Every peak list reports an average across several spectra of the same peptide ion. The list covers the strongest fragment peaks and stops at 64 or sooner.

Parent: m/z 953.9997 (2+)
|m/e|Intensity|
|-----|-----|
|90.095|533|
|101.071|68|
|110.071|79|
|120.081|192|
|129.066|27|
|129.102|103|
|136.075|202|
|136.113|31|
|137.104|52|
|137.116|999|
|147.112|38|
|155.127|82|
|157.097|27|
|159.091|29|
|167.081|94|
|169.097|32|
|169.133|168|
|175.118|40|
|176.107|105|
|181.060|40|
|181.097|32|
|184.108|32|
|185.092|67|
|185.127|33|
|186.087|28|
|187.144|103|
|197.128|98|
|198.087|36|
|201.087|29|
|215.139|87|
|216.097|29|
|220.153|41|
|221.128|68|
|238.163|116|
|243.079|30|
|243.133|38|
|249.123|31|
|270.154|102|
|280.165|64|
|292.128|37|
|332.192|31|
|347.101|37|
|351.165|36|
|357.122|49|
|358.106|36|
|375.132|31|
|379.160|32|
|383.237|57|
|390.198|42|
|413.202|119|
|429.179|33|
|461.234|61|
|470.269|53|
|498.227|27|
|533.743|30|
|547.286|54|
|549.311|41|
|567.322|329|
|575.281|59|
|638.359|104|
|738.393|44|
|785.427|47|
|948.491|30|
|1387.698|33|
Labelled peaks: 120.08: imm F; 136.08: imm Y; 137.12: y1-H2O; 155.13: y1; 198.09: int(TGG-H2O); 216.10: int(TGG); 221.13: a2; 249.12: b2; 270.15: y2; 379.16: int(TGGY); 383.24: y3; 413.20: int(PSLD); 470.27: y4; 549.31: y5-H2O; 567.32: y5; 575.28: int(PVTGGY); 638.36: y6; 785.43: y7; 948.49: y8
Sequence: FTK(+8)PVTGGYYFAPSLDK(+8)
Reliability: very high
Not ruled out: -
Modifications: a heavy SILAC label on K3 and a heavy SILAC label on K17
Calculated monoisotopic mass: 1905.9847 Da
Explained intensity: 48%
Protein's organism: Escherichia coli

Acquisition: The sample was sourced from Escherichia coli. Fragmentation mode: HCD.